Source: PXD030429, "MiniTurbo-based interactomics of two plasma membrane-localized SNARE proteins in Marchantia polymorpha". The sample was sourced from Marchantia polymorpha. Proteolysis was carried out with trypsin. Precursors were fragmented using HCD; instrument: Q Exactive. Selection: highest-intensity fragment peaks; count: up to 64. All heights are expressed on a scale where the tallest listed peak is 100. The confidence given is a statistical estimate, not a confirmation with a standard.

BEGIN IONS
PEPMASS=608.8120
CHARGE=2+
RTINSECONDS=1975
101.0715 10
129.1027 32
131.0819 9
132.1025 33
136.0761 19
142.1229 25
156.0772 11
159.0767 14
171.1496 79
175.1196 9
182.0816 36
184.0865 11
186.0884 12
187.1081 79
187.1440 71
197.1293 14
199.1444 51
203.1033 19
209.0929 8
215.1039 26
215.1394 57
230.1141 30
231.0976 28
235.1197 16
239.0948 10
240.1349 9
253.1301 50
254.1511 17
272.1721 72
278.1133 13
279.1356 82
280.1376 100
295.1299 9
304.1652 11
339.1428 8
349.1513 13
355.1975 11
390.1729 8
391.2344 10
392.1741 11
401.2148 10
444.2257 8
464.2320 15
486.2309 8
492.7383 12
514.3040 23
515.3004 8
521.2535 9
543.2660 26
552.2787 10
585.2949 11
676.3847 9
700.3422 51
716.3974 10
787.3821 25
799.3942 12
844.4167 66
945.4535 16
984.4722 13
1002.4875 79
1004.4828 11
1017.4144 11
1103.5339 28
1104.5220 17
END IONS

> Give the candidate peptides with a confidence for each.
* ITGTGSGELEPR [99%]

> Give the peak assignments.
175.1196 is y1+, 187.1440 is a2+, 197.1293 is b2-H2O+, 215.1394 is b2+, 254.1511 is b3-H2O+, 272.1721 is y2+, 355.1975 is b4-H2O+, 401.2148 is y3+, 464.2320 is y9-H2O++, 492.7383 is y10-H2O++, 514.3040 is y4+, 543.2660 is y11-H2O++, 844.4167 is y8+, 945.4535 is b10+, 984.4722 is y10-H2O+, 1002.4875 is y10+, 1103.5339 is y11+

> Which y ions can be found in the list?
y1, y2, y3, y4, y8, y10 and y11.

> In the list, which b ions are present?
b2 and b10.

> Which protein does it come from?
Cyanobacterial aminoacyl-tRNA synthetase CAAD domain-containing protein (AXG93_2752s2140, A0A176VTX5), residues 167 to 178.